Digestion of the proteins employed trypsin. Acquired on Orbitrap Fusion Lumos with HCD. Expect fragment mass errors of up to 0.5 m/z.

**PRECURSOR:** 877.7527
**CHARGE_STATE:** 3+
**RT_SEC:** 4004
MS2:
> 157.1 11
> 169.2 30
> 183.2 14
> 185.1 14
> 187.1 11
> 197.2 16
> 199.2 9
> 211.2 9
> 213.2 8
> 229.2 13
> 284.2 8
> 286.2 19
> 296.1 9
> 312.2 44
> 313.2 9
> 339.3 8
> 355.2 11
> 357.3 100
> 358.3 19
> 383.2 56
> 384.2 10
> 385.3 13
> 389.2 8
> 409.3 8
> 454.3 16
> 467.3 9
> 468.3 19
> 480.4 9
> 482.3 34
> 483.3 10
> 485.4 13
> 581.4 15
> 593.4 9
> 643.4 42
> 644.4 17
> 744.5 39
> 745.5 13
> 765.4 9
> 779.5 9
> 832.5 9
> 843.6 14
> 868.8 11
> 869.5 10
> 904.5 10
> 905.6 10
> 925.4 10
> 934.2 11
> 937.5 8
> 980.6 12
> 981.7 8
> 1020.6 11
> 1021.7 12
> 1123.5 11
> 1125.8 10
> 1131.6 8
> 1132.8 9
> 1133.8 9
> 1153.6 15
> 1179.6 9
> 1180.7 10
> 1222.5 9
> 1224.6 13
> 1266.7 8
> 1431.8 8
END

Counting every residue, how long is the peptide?
Peptide length = 25 residues.

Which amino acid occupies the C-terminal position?
The residue is lysine (K).

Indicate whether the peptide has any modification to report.
Yes, this peptide has trioxidation on C16.

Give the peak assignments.
m/z 357.3: y3
m/z 485.4: y4
m/z 643.4: y6
m/z 744.5: y7
m/z 843.6: y8
m/z 980.6: y9
m/z 1131.6: y10
m/z 905.6: y16++
m/z 934.2: y17++
m/z 185.1: b2
m/z 284.2: b6++
m/z 765.4: b8
m/z 383.2: b8++
m/z 339.3: y3-H2O
m/z 467.3: y4-H2O
m/z 1020.6: b11-H2O
m/z 468.3: y4-NH3 or a5
m/z 1224.6: b13 or y23++
m/z 358.3: y3 iso1
m/z 644.4: y6 iso1
m/z 745.5: y7 iso1
m/z 981.7: y9 iso1

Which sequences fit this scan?
LAPVDAVVGESADFEC[Trioxidation]HVTGTQPIK
Reliability: 90%